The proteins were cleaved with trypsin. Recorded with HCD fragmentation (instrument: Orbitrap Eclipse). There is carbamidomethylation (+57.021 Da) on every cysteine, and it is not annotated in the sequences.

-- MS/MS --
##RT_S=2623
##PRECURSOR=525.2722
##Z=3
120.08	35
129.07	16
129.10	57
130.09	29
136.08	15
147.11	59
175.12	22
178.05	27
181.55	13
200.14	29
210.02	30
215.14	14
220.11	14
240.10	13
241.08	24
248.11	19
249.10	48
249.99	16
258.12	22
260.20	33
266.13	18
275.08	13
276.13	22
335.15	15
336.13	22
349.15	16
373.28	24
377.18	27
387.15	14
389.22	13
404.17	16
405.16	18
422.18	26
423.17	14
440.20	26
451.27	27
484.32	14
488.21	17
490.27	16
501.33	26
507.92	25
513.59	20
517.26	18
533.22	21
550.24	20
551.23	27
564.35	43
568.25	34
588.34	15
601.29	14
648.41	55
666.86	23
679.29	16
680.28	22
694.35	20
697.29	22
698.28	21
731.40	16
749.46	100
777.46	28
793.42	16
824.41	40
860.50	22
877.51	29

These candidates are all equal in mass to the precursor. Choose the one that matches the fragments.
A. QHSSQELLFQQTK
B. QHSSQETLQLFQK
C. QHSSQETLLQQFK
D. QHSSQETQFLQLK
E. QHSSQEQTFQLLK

It's E: QHSSQEQTFQLLK. Matched b and y ions stand at 6 for A, 6 for B, 6 for C, 9 for D and 11 for E.

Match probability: 99%
Peak assignments: Imm-F at 120.08, y1-H2O at 129.10, y1-NH3 at 130.09, y1 at 147.11, b2-H2O at 248.11, b2-NH3 at 249.10, y2 at 260.20, b2 at 266.13, FQ internal at 276.13, b3-H2O at 335.15, b3-NH3 at 336.13, b6²⁺ at 349.15, y3 at 373.28, QTF internal at 377.18, FQL internal at 389.22, b7-H2O²⁺ at 404.17, b4-H2O at 422.18, y4-NH3 at 484.32, TFQL internal at 490.27, y4 at 501.33, b5-H2O at 550.24, b5-NH3 at 551.23, b5 at 568.25, y5 at 648.41, b6-H2O at 679.29, b6-NH3 at 680.28, b6 at 697.29, y6 at 749.46, y7-NH3 at 860.50, y7 at 877.51